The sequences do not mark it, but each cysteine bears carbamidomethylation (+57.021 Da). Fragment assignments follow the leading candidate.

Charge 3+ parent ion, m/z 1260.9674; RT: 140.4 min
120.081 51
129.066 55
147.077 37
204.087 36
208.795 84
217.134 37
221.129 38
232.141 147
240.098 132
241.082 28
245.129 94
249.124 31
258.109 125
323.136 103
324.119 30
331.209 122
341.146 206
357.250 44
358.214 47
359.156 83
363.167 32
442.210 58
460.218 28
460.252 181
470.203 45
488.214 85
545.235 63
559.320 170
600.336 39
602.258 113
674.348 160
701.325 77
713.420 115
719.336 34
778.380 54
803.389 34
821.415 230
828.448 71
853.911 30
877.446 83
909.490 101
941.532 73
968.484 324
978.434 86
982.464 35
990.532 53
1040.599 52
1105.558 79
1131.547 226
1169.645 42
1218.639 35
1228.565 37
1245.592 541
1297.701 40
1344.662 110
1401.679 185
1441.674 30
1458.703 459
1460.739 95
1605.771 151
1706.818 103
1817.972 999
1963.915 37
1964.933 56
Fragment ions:
232.141: y2+
331.209: y3+
460.252: y4+
559.320: y5+
674.348: y6+
821.415: y7+
968.484: y8+
1131.547: y9+
1245.592: y10+
1344.662: y11+
1401.679: y12+
1458.703: y13+
1605.771: y14+
803.389: y14++
1706.818: y15+
853.911: y15++
1963.915: y17+
982.464: y17++
442.210: b6++
1817.972: b14+
909.490: b14++
1228.565: y10-NH3+
1441.674: y13-NH3+
221.129: internal TF-CO
240.098: internal EQ-H2O
249.124: internal TF
258.109: internal EQ
341.146: internal EQT-H2O
359.156: internal EQT
363.167: internal TFGG
120.081: immonium F
1964.933: y17+ isotope
ID: DEYYRRPLQ[Deamidated]VLRAREQTFGGVNYFFDVEVGR
P(correct): 0.80
Alternatives: DEYYRRPLQVLRAREQTFGGVNYFFDVEVGR via the M+1 peak [0.15]
Deamidation and a 13C precursor both add about 1 Da.
From protein: Cystatin-S (CST4, P01036)
Protein positions: 61-91

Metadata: Sample from Homo sapiens. Experimental condition: material: stimulated saliva; extract: LysC and trypsin digest; method: nano-LC C18 reversed phase, Q Exactive HF, top12 DDA HCD. The data were collected using HCD fragmentation.